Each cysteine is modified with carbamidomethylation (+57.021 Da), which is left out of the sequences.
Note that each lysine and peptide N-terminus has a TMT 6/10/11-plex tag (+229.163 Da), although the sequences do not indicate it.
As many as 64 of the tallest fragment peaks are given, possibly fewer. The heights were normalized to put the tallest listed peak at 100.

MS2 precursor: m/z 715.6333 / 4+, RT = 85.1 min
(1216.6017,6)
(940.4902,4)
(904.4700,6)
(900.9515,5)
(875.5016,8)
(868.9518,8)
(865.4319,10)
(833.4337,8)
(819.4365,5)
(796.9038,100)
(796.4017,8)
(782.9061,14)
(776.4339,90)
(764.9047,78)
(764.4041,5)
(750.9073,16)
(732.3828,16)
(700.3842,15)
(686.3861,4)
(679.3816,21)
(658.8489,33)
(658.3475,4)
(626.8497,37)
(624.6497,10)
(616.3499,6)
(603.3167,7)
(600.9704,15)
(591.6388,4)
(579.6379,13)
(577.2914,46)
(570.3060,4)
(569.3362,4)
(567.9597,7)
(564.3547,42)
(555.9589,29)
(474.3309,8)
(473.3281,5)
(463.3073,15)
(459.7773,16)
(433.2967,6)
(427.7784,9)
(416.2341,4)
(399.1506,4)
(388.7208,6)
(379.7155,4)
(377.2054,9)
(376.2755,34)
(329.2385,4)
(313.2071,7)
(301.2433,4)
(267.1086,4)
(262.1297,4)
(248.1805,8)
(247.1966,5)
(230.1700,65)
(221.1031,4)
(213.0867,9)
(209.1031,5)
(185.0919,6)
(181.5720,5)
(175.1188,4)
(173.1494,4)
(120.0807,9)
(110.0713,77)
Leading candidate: M(ox)PSKPGEDFEHAALVPDTSK
How sure: 0.99
Modifications: oxidation on M1
Chemical formula: C118[13C]12H206N27[15N]3O39S
Bond coverage: 14 of 19
Protein: Microtubule-associated protein 2 (Map2, P20357)
Residues: 184-203
Organism: Mus musculus
Precursor neutral mass: 2858.504 Da
Stretches of unproven order: P2-K4, P5-D8
Fragment matches:
y1	376.2755
y2	463.3073
y3	564.3547
y4	679.3816
y5	776.4339
y5²⁺	388.7208
y6	875.5016
b1	377.2054
b4²⁺	459.7773
b8²⁺	658.8489
b9²⁺	732.3828
b10²⁺	796.9038
b11²⁺	865.4319
b11³⁺	577.2914
b12²⁺	900.9515
b12³⁺	600.9704
b13³⁺	624.6497
y5-H2O²⁺	379.7155
internal-PS	185.0919
internal-HA	209.1031
internal-PD	213.0867
internal-EH	267.1086
internal-PGED	399.1506
imm(H)	110.0713
imm(F)	120.0807
cleaved tag	230.1700

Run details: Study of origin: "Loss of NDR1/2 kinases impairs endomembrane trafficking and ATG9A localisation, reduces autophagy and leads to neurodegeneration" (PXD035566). Species of origin: Mus musculus. The study asks how loss of the kinases NDR1 and NDR2 in neurons affects brain proteostasis, endocytosis and autophagy. Hippocampi from five neuron-specific Ndr1/2 double knockout mice and five control littermates at postnatal day 20 were TMT 10-plex labelled and analysed for total proteome and phosphoproteome. Only two runs are deposited: one high-pH fraction of the total proteome acquired with two fragmentation methods. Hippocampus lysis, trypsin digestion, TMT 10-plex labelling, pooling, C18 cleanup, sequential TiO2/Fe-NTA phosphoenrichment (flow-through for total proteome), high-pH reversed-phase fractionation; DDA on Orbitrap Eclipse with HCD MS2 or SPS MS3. Experimental condition: strain: C57BL/6J background; material: hippocampus; time: postnatal day 20; extract: total proteome (phospho-enrichment flow-through), high-pH reversed-phase fraction; tmt mix: 5 control and 5 Ndr1/2 double knockout hippocampi; fraction: high-pH fraction 4. Protease: trypsin. Data were collected with HCD fragmentation on Orbitrap Eclipse.